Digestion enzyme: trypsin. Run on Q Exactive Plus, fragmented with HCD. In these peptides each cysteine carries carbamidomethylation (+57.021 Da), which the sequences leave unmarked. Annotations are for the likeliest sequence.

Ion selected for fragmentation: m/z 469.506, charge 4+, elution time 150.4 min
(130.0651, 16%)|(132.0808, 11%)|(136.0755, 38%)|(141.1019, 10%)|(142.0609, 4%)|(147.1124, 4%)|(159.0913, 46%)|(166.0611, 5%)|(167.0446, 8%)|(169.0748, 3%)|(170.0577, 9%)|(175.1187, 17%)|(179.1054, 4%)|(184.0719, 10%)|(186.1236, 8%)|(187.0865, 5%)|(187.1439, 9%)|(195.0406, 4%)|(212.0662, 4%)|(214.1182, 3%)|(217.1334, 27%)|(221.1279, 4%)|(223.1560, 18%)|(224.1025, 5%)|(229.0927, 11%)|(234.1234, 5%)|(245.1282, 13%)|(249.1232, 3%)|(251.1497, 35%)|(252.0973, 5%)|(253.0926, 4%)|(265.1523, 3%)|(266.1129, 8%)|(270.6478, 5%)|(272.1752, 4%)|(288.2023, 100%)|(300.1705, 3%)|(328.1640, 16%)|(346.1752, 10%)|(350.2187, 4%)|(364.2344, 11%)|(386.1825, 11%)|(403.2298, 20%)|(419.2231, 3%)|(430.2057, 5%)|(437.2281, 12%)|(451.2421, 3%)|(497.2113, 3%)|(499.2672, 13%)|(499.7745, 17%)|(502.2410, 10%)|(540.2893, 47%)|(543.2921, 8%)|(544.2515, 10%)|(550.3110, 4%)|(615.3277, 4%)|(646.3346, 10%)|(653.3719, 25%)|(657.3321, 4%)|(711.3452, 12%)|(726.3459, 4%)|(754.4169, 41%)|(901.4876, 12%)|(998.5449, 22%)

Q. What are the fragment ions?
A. 175.1187 = y1 +R, 288.2023 = y2 +L, 403.2298 = y3 +D, 540.2893 = y4 +H, 270.6478 = y4(2+), 653.3719 = y5 +I, 754.4169 = y6 +T, 901.4876 = y7 +F, 998.5449 = y8 +P, 499.7745 = y8(2+), 229.0927 = b2 +NN, 328.1640 = b3 +V, 212.0662 = b2-NH3, 186.1236 = int(NV-CO), 214.1182 = int(NV), 217.1334 = int(PF-CO), 221.1279 = int(FT-CO), 223.1560 = int(LH-CO), 245.1282 = int(PF), 249.1232 = int(FT), 251.1497 = int(LH), 253.0926 = int(HD), 272.1752 = int(LW-CO), 300.1705 = int(LW), 346.1752 = int(PFT), 350.2187 = int(VLH), 364.2344 = int(LHL), 437.2281 = int(HLW), 499.2672 = int(FTIH), 550.3110 = int(LHLW), 711.3452 = int(PFTIHD), 159.0913 = imm(W)

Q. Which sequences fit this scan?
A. NNVLHLWPFTIHDLR (confident)

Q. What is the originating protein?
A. [F-actin]-monooxygenase MICAL2 (Mical2, Q8BML1), residues 124 to 138; it is shared, with other genes numbering 1.

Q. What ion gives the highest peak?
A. m/z 288.2023 is due to y2, that is, the last 2 residues (LR), charge 1+.

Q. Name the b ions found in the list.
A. b2 and b3.

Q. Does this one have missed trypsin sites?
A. None were missed.